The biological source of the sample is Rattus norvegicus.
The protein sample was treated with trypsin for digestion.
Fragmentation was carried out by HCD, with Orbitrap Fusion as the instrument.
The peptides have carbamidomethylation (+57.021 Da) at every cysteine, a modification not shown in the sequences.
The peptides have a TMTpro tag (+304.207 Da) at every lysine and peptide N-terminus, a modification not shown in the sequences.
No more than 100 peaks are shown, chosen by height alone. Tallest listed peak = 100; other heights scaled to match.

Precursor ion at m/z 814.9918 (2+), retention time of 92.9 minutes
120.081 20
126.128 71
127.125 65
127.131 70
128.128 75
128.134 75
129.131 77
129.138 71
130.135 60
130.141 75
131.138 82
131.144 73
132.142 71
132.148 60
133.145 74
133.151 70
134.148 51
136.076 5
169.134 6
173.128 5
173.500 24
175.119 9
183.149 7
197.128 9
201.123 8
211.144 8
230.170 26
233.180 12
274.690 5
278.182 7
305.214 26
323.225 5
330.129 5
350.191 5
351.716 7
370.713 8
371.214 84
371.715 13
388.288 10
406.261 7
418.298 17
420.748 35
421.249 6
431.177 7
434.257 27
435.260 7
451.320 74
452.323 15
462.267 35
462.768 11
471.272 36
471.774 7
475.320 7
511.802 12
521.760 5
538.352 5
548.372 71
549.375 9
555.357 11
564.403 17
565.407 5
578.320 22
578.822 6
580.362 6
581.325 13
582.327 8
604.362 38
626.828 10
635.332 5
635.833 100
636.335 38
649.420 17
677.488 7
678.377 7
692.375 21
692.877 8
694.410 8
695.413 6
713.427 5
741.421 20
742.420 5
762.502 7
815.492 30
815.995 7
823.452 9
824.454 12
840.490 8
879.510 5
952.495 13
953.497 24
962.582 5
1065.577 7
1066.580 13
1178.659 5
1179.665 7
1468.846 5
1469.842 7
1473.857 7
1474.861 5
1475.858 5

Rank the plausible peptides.
EFLEELLK
Est. probability: 90%
Runners-up: EFLEEIIK, probability 10%

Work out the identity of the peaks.
y_1 +K	451.320
y_2 +L	564.403
y_3 +L	677.488
b_1 +E	434.257
b_2 +F	581.325
b_3 +L	694.410
b_4 +E	823.452
b_5 +E	952.495
b_6 +L	1065.577
b_7 +L	1178.659
a_1	406.261
imm. F	120.081
intact tag	305.214
tag reporter	126.128
tag reporter	127.125
tag reporter	127.131
tag reporter	128.128
tag reporter	128.134
tag reporter	129.131
tag reporter	129.138
tag reporter	130.135
tag reporter	130.141
tag reporter	131.138
tag reporter	131.144
tag reporter	132.142
tag reporter	132.148
tag reporter	133.145
tag reporter	133.151
tag reporter	134.148
b_1 iso1	435.260
y_1 iso1	452.323
y_2 iso1	565.407
b_2 iso1	582.327
b_3 iso1	695.413
Further peaks fit a co-eluting peptide: GLEHVTVDDLVAEITPK/3 at m/z 815.47, with b_2 475.320, y_2 548.372, b_3 604.362, y_3 649.420, b_4 741.421, y_4 762.502, b_5 840.490, y_6 962.582